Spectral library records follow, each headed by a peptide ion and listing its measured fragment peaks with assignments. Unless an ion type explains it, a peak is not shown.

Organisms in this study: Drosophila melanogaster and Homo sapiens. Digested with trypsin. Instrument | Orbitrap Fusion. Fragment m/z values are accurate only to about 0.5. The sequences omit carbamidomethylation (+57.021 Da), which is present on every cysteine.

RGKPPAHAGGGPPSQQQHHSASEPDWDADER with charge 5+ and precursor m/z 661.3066
894.9=24 (b18²⁺)
838.4=35 (b25³⁺)
791.3=30 (y6)
773.3=25 (y20³⁺ or y6-H2O)
695.7=24 (b21³⁺)
634.5=26 (b14²⁺)
606.2=27 (y5+i)
605.2=57 (y5)
490.1=37 (y4)
408.2=46 (b8²⁺)
304.1=100 (y2)
175.1=30 (y1)
159.0=46 (imm W)
129.2=47 (a1)
Probability: 99%

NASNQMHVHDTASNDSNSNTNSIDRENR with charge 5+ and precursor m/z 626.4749
811.6=42 (y14²⁺)
802.5=16 (y6)
754.2=37 (b14²⁺ or y13²⁺)
710.4=86 (y12²⁺)
697.3=20 (b13²⁺)
689.5=19 (y5)
653.8=100 (b12²⁺ or y11²⁺)
609.9=92 (y10²⁺)
557.3=20 (y4-NH3)
552.8=51 (y9²⁺)
515.2=16 (b5)
289.1=35 (y2)
186.1=15 (b2)
158.1=50 (a2)
157.1=16 (y1-H2O)
Probability: 99%

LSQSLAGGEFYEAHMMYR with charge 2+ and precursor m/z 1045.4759
808.2=38 (y6)
746.0=44 (y12²⁺ or b14²⁺)
737.3=88 (y5)
689.0=54 (y10²⁺)
600.1=76 (y4 or b6)
469.2=51 (y3)
416.2=42 (b4)
398.2=100 (b4-H2O)
311.1=58 (b3-H2O)
175.0=51 (y1)
Probability: 99%